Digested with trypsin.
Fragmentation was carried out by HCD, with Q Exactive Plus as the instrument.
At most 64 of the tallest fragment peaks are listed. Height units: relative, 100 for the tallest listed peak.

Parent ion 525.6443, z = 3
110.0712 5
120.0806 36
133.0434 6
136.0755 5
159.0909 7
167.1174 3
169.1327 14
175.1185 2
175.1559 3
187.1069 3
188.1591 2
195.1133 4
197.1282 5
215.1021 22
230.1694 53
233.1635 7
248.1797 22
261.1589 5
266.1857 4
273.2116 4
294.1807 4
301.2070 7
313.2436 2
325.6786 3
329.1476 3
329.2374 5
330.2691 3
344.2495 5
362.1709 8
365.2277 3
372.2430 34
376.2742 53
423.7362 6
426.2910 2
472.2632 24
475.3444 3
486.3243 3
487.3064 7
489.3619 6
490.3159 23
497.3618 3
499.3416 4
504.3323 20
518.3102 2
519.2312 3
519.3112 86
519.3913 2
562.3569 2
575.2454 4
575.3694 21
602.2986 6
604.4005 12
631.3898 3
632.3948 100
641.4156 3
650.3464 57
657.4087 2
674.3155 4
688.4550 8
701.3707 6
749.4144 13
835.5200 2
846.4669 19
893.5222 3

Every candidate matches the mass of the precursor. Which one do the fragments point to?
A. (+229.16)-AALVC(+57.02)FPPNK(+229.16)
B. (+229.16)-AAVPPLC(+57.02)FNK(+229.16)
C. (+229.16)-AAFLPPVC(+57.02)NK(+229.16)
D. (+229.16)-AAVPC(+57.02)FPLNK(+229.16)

Answer: C

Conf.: 99%
What each peak is: 632.3948: b4, 519.3112: b3, 650.3464: y3, 376.2742: y1, 230.1694: whole tag, 120.0806: imm(F), 372.2430: b2, 472.2632: y6++, 490.3159: y2, 846.4669: y5, 169.1327: int. PV-CO, 749.4144: y4, 604.4005: a4, 301.2070: b1, 233.1635: int. FL-CO, 423.7362: y5++, 133.0434: imm(C(cam)), 197.1282: int. PV, 344.2495: a2, 261.1589: int. FL, 273.2116: a1, 195.1133: int. PP, 294.1807: int. PPV, 167.1174: int. PP-CO, 325.6786: y3++